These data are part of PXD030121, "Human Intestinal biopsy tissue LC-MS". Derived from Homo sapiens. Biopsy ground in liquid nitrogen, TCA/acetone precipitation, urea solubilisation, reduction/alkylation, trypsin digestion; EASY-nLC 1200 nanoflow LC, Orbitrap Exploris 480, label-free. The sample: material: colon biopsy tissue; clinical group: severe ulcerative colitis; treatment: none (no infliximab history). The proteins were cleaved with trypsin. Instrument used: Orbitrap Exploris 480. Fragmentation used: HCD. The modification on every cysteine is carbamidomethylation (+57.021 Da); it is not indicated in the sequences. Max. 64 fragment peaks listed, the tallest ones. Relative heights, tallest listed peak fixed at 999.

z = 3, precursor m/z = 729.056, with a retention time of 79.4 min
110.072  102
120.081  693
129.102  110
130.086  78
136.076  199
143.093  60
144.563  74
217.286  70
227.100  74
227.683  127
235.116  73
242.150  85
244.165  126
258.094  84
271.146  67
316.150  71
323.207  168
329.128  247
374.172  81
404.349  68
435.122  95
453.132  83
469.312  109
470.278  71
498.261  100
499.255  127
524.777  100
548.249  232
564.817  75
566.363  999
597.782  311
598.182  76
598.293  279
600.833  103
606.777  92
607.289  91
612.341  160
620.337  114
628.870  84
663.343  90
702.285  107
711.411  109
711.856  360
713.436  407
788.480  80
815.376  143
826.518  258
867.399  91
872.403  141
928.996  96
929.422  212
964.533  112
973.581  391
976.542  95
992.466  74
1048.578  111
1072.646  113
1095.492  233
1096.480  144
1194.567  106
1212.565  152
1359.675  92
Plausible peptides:
1. CPAPEFLGGPSVFLFPPKPK	0.98
Modifications: only the fixed ones | Chemical formula: C106H157N23O25S | Theoretical neutral mass: 2184.1442 Da | Share of listed intensity explained: 55% | Backbone bonds with an ion: 13 of 19 | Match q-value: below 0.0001 | Protein match: Immunoglobulin heavy constant gamma 4 (IGHG4, P01861) | Position in protein: 109-128 | Observed mass: 2184.146 Da | Cleavage: one end was not made by the enzyme | Stretches of unproven order: C1-P2, P4-F6, P10-S11, P17-K18, P19-K20
Peak labels:
imm F: 120.081
y_1-18: 129.102
y_1-17: 130.086
internal PE: 227.100
y_2: 244.165
b_2: 258.094
internal PPK: 323.207
b_3: 329.128
internal PEF: 374.172
y_4: 469.312
internal FPPK: 470.278
y_5: 566.363
y_11^2: 628.870
b_6: 702.285
y_6: 713.436
b_7: 815.376
y_7: 826.518
b_8: 872.403
b_9: 929.422
y_18^2: 964.533
y_8: 973.581
y_9: 1072.646
b_11-18: 1095.492
b_12-18: 1194.567
b_12: 1212.565